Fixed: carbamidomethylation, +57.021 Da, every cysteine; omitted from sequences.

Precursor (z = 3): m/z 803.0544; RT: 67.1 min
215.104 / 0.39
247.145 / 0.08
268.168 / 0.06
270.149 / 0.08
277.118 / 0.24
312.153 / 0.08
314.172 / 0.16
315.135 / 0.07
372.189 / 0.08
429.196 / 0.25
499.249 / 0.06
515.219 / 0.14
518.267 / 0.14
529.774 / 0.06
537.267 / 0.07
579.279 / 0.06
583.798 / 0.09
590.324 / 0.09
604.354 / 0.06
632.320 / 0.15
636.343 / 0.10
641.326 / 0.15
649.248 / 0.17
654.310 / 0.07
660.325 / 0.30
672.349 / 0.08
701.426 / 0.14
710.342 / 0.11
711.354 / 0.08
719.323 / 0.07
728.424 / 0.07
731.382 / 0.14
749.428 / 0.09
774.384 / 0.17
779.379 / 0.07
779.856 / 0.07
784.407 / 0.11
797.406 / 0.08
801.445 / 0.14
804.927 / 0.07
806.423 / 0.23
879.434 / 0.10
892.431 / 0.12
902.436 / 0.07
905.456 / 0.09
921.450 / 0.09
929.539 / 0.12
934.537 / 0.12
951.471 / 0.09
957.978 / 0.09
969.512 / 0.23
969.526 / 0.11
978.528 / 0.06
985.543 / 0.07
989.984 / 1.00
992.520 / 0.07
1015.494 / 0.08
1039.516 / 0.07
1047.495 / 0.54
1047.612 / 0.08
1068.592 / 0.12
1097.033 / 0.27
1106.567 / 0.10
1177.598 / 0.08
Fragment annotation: 518.267 (y4), 632.320 (y5), 731.382 (y6), 1106.567 (y9), 1177.598 (y10), 989.984 (y17++), 1047.495 (y18++), 1097.033 (y19++), 215.104 (b2), 314.172 (b3), 429.196 (b4), 1015.494 (y18-CH4SO++), 312.153 (internal VDP)
Plausible peptides:
  DVVDPVTDEM(ox)LAEFVVNSHFK (strong, 90%)
Modified residues: oxidation on M10; Formula: C107H163N25O36S; Error: +0.0 ppm; Matched intensity: 39%; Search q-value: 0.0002; Residues whose order the peaks leave open: D1-V2, P5-L11, E13-V15, S18-K21

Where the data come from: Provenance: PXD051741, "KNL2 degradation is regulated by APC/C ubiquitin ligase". Sample organism: Arabidopsis thaliana. Recorded for this sample: extract: IgG bead affinity purification, in-gel tryptic digest. Proteins were proteolysed with trypsin. The measurements were made on maXis.